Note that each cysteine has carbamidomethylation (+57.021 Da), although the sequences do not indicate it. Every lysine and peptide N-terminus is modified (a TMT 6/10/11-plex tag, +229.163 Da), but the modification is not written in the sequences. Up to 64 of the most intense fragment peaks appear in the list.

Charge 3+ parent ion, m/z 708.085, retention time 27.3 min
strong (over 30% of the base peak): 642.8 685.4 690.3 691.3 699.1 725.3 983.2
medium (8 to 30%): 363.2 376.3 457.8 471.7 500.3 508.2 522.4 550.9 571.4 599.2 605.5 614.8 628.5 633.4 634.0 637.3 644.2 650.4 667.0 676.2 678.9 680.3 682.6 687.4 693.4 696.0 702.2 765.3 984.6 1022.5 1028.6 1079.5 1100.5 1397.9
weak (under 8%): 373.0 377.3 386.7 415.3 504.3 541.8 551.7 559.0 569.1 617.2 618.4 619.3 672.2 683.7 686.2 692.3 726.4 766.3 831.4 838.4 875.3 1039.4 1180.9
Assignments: 363.2 [y7 2+], 373.0 [y3], 386.7 [b3 2+], 415.3 [b4 2+], 471.7 [b5 2+], 522.4 [b6 2+], 550.9 [b7 2+], 599.2 [b8 2+], 628.5 [y6], 634.0 [b9-H2O 2+], 642.8 [b9 2+], 644.2 [b2], 667.0 [y14-H2O 2+], 676.2 [y14 2+], 690.3 [b10-H2O 2+], 699.1 [b10 2+], 702.2 [p-H2O 3+], 725.3 [y7], 726.4 [y7 iso1], 838.4 [y8], 1022.5 [y10], 1079.5 [y11], 1100.5 [b7], 1397.9 [b10]
Peptide: KGQGLTGPSLPPGTPTR
Reliability: confident, 99%
Mods: only the fixed ones; Molecular formula: C88[13C]8H162N24[15N]2O27; Monoisotopic mass: 2121.2312 Da; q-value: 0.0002; Species: Mus musculus; Residues whose order the peaks leave open: K1-G2, P12-T14, P15-R17

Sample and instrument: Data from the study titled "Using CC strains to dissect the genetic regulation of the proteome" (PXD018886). Organism(s): Mus musculus. For digestion, trypsin was used. Measured on Orbitrap Fusion Lumos (CID). Fragments were measured at unit resolution, so match them within 0.5 m/z.